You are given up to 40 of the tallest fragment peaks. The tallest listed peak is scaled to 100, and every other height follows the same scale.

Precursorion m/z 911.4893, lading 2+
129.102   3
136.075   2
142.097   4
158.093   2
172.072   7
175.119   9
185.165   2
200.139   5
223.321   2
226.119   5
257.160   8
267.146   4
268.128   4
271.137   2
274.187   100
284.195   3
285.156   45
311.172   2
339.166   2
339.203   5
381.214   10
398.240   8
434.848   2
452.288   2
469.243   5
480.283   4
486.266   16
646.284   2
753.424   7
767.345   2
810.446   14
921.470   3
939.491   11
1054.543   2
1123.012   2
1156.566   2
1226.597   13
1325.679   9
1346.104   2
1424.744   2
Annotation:
- y1-NH3+, 158.093
- b2+, 172.072
- y1+, 175.119
- a3+, 257.160
- b3-H2O+, 267.146
- b3-NH3+, 268.128
- y2+, 274.187
- int GLL, 284.195
- b3+, 285.156
- b4-NH3+, 381.214
- b4+, 398.240
- y4-NH3+, 469.243
- b5-NH3+, 480.283
- y4+, 486.266
- y7+, 753.424
- y8+, 810.446
- y9-H2O+, 921.470
- y9+, 939.491
- y12+, 1226.597
- y13+, 1325.679
- y14+, 1424.744
Candidate sequences:
1. NGLLVVATDEGPGIPDVR 99%
Molecular formula: C79H132N22O27 | Monoisotopic mass: 1820.9632 Da | Error: +0.4 ppm | Backbone bonds with an ion: 11 of 17 | Organism: Priestia megaterium | Precursor neutral mass: 1820.964 Da | Residues whose order the peaks leave open: N1-G2, A7-D9, P12-I14, P15-D16

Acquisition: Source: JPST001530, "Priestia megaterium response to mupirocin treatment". The sample is from Priestia megaterium NBRC 15308 = ATCC 14581. Conditions of this sample: strain: NBRC 15308 (ATCC 14581). The protease here was trypsin. Spectra from Q Exactive.